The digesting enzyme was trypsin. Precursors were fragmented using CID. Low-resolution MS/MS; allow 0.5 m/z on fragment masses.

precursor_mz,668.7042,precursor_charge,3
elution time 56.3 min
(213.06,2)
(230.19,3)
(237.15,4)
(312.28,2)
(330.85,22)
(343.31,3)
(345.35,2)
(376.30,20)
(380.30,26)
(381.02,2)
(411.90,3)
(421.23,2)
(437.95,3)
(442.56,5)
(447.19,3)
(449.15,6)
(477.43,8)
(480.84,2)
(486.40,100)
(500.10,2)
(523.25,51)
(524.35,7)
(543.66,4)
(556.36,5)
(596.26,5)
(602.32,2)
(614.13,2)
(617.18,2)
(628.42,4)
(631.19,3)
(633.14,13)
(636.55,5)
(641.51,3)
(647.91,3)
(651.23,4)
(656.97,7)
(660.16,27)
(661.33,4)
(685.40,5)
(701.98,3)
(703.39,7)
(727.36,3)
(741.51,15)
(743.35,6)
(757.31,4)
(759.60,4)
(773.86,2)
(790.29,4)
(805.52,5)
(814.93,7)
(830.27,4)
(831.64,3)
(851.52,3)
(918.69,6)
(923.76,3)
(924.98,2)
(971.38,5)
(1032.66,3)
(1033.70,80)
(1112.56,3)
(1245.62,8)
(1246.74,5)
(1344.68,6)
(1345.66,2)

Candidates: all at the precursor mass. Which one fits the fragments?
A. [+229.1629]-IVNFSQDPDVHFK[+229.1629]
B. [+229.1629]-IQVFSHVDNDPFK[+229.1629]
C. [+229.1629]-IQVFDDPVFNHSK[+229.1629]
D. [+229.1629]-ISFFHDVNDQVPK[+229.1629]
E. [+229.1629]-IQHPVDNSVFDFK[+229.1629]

A.

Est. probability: 99%
Peak identities:
- y1, 376.30
- y2, 523.25
- y3, 660.16
- y3(2+), 330.85
- y4, 759.60
- y4(2+), 380.30
- y6(2+), 486.40
- y12(2+), 831.64
- b1, 343.31
- b3, 556.36
- b4, 703.39
- b6, 918.69
- b7, 1033.70
- b9, 1245.62
- b10, 1344.68
- b12(2+), 814.93
- b4-18, 685.40
- b8-18, 1112.56
- b11(2+) or y4-18, 741.51
- y2 iso1, 524.35
- y3 iso1, 661.33
- b9 iso1, 1246.74
- b10 iso1, 1345.66